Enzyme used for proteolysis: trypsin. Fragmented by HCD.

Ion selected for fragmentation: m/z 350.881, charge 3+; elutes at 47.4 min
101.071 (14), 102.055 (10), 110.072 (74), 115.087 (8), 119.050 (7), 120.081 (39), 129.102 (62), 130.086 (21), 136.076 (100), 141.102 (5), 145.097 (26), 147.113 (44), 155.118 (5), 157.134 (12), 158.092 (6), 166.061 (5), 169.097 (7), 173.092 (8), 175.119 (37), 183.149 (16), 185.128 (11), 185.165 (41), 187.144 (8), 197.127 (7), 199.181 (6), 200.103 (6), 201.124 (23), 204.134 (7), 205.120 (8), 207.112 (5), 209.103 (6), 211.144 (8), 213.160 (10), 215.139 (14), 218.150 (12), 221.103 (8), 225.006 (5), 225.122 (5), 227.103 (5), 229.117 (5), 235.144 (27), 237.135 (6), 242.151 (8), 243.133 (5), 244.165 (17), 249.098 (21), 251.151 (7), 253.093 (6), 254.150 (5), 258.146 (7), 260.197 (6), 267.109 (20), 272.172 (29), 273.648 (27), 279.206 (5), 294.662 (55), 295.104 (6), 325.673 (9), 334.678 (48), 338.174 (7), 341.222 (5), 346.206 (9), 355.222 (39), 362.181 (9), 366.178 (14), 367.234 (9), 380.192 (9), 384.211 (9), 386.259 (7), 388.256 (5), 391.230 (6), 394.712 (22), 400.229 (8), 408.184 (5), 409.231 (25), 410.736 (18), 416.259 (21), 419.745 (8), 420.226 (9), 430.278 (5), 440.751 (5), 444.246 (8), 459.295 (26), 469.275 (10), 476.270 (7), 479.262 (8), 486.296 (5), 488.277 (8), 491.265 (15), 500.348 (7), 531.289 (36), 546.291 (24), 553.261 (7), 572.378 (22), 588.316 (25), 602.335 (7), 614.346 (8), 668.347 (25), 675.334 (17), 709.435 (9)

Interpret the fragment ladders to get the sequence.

Since the precursor at m/z 350.881 has charge 3+, its neutral mass is 1049.621 Da.

y-ion ladder, read starting at the C-terminus, from H2O plus a proton (19.018):
y1 147.113: +128.095 = K
y2 218.150: +71.037 = A
y3 346.206: +128.056 = Q
y4 459.295: +113.089 = L/I
y5 572.378: +113.083 = L/I
y6 709.435: +137.057 = H
Intact peptide (MH+) less the final y ion: 341.19 = an unresolved gap

From a start of one proton (1.007), the b ions read from the N-terminal end:
b2 213.160: +212.153 = possibly L/I + V
b4 479.262: +266.102 = possibly E + H

Across the two ladders, b 213.160 to the complement of y 709.435: 129.04 = E

That gives {212.153}EHLLQAK; these steps do not settle the rest. L stands for leucine or isoleucine, which have the same mass.

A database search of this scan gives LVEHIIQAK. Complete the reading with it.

212.153 = LV (calculated 212.152)
Calculated mass 1049.623 Da; observed 1049.621 Da.

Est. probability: 99%
Fragment assignments:
147.113	y1
218.150	y2
346.206	y3
459.295	y4
572.378	y5
709.435	y6
355.222	y6^2
419.745	y7^2
469.275	y8^2
213.160	b2
479.262	b4
129.102	y1-H2O
130.086	y1-NH3
201.124	y2-NH3
410.736	y7-H2O^2
185.165	a2
362.181	int(EHI-H2O)
366.178	int(VEH)
380.192	int(EHI)
101.071	imm(Q)
102.055	imm(E)
110.072	imm(H)